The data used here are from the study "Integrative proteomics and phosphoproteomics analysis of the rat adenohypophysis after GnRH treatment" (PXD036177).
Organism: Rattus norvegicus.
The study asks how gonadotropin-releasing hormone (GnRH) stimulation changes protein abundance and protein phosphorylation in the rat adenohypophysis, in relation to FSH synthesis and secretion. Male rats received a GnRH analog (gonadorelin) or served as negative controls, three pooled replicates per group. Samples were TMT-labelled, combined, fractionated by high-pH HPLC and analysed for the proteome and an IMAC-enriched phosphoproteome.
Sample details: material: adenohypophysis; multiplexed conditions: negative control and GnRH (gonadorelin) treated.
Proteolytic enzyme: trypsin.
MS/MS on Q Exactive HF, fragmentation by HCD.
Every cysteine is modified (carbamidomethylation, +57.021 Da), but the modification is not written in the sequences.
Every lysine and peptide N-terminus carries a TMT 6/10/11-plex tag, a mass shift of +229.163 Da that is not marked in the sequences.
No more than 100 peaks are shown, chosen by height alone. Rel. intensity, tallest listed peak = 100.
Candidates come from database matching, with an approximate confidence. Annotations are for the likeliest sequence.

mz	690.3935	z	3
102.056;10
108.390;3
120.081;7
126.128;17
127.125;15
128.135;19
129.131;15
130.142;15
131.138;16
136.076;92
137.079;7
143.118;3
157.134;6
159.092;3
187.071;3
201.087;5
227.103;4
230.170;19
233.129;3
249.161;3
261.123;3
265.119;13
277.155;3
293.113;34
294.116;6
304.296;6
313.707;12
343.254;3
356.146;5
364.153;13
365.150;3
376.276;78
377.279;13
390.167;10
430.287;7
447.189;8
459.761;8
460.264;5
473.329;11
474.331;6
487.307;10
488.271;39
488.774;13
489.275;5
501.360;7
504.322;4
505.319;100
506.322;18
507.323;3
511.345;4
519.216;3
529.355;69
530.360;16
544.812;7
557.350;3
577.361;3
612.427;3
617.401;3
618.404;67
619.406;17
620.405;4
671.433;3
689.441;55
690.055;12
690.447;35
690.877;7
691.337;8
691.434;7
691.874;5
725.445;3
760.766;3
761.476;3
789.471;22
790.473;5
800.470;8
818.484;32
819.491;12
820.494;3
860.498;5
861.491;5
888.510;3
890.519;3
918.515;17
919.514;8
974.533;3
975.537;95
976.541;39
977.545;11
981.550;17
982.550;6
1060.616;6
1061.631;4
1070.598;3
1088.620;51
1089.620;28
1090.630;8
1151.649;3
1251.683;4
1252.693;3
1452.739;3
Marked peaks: 102.06 imm. E, 126.13 tag reporter, 127.13 tag reporter, 128.14 tag reporter, 129.13 tag reporter, 130.14 tag reporter, 131.14 tag reporter, 136.08 imm. Y, 137.08 imm. Y 13C, 187.07 int. EG, 201.09 int. EA, 230.17 cleaved tag, 233.13 int. PY-CO, 249.16 int. LY-CO, 261.12 int. PY, 265.12 int. YE-CO, 277.16 int. LY, 293.11 int. YE, 294.12 int. YE 13C, 343.25 b1, 364.15 int. YEA, 376.28 y1, 377.28 y1 13C, 390.17 int. PYE, 430.29 b2, 447.19 int. PYEG, 487.31 y2-H2O, 501.36 a3, 505.32 y2, 506.32 y2 13C, 507.32 y2 13C2, 511.35 b3-H2O, 529.36 b3, 530.36 b3 13C, 618.40 y3, 619.41 y3 13C, 620.41 y3 13C2, 671.43 y4-H2O, 761.48 a5, 789.47 b5, 790.47 b5 13C, 800.47 y5-H2O, 818.48 y5, 819.49 y5 13C, 820.49 y5 13C2, 890.52 a6, 918.52 b6, 919.51 b6 13C, 975.54 b7, 976.54 b7 13C, 977.55 b7 13C2, 981.55 y6, 982.55 y6 13C, 1088.62 b8, 1089.62 b8 13C, 1090.63 b8 13C2, 1151.65 y8, 1251.68 b9, 1252.69 b9 13C
Rank 1: LSVPYEGLYEALEK [0.99]
Modifications: only the fixed ones
Molecular formula: C91[13C]8H155N17[15N]2O28
Backbone bonds with an ion: 11 of 13
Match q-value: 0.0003
Protein match: Neuroendocrine convertase 1 (Pcsk1, P28840)
Location: 692-705
Organism: Rattus norvegicus
Measured neutral mass: 2068.159 Da
Order not fixed by the main ion series: P4-Y5, E10-A11